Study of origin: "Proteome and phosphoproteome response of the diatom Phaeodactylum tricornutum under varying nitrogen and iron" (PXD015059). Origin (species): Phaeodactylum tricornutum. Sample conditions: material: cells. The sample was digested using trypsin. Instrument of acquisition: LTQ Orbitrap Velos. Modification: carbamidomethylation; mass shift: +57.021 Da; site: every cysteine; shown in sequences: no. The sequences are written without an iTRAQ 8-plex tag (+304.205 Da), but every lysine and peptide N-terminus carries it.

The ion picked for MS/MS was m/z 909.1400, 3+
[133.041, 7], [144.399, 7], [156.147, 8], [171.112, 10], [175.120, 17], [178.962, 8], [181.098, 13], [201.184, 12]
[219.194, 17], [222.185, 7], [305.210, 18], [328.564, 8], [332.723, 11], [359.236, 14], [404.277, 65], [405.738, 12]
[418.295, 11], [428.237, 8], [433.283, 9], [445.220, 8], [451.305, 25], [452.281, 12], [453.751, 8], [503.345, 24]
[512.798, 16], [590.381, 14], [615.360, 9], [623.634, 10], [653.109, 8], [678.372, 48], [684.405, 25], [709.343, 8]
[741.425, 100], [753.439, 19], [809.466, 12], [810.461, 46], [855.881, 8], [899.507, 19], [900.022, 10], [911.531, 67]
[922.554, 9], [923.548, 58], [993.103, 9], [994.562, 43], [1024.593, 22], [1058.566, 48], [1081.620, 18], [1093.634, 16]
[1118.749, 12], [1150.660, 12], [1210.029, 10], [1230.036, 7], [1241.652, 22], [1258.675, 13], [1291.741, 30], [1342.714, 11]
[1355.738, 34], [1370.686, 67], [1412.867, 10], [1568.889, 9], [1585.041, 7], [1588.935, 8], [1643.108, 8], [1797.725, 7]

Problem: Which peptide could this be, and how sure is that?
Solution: VVSYGITGCEPTVM[+15.9949]GIGPVEAIR (prob. 99%)

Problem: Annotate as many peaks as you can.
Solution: int. GI = 171.112; y1 = 175.120; tag ion = 305.210; y3 = 359.236; b1 = 404.277; b2 = 503.345; b3 = 590.381; y13 2+ = 678.372; y6 = 684.405; y7 = 741.425; b4 = 753.439; b5 = 810.461; y9 = 911.531; b6 = 923.548; y10-CH4SO = 994.562; b7 = 1024.593; y10 = 1058.566; b8 = 1081.620; y11-CH4SO = 1093.634; b9 = 1241.652; y12 = 1258.675; y13-CH4SO = 1291.741; y13 = 1355.738; b10 = 1370.686

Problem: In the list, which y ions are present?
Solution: y1, y3, y6, y7, y9, y10, y12 and y13.

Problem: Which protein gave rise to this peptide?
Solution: Acetyl-CoA C-acyltransferase (PTTT1_LOCUS10789, A0A8J9T852), residues 103 to 125.